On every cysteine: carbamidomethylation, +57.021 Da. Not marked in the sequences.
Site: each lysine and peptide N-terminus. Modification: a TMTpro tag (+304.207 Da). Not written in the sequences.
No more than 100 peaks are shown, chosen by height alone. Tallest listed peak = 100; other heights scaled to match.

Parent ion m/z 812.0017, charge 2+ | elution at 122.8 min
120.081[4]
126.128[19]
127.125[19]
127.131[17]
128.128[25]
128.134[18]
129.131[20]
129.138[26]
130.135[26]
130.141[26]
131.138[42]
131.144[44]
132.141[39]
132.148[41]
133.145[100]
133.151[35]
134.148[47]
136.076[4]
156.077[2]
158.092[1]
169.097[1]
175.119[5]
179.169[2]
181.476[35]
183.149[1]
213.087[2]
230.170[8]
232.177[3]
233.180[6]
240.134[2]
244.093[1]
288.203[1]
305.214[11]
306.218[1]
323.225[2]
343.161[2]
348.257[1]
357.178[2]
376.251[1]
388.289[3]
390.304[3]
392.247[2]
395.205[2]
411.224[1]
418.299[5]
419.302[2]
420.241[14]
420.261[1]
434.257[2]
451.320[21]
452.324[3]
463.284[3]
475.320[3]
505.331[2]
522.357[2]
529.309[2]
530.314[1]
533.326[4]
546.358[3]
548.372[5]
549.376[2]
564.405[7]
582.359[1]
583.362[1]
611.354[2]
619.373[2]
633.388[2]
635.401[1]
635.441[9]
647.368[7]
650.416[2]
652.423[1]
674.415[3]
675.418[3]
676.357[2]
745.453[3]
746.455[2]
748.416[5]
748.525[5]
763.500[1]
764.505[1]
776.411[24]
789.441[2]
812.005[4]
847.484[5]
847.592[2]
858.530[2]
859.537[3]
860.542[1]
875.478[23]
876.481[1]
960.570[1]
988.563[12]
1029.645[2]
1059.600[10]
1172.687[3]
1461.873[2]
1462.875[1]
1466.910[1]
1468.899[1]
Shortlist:
- DLNEVIAIK, 99%
PTMs: only the fixed ones
Molecular formula: C61[13C]14H129N13[15N]4O21
Calculated monoisotopic mass: 1621.9900 Da
Explained intensity: 82%
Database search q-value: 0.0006
Protein: Golgb1 protein (Golgb1, B2RWW2)
Observed mass: 1621.989 Da
What each peak is: 126.128: reporter ion, 127.125: reporter ion, 127.131: reporter ion, 128.128: reporter ion, 128.134: reporter ion, 129.131: reporter ion, 129.138: reporter ion, 130.135: reporter ion, 130.141: reporter ion, 131.138: reporter ion, 131.144: reporter ion, 132.141: reporter ion, 132.148: reporter ion, 133.145: reporter ion, 133.151: reporter ion, 134.148: reporter ion, 244.093: internal NE, 305.214: intact tag, 306.218: intact tag isotope, 343.161: internal NEV, 357.178: internal LNE, 392.247: a1, 420.241: b1, 451.320: y1, 452.324: y1 isotope, 505.331: a2, 533.326: b2, 564.405: y2, 619.373: a3, 635.441: y3, 647.368: b3, 748.416: a4, 748.525: y4, 776.411: b4, 812.005: precursor++, 847.484: a5, 847.592: y5, 875.478: b5, 876.481: b5 isotope, 960.570: a6, 988.563: b6, 1059.600: b7, 1172.687: b8

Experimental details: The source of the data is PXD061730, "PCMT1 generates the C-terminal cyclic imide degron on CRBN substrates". The study's record names Homo sapiens and Mus musculus. Sample details: run type: fraction series; material: hippocampus; tmt channels: wild type and Crbn knockout mice (4 each); fraction: 10. The digesting enzyme was trypsin. Instrument: Orbitrap Eclipse, HCD.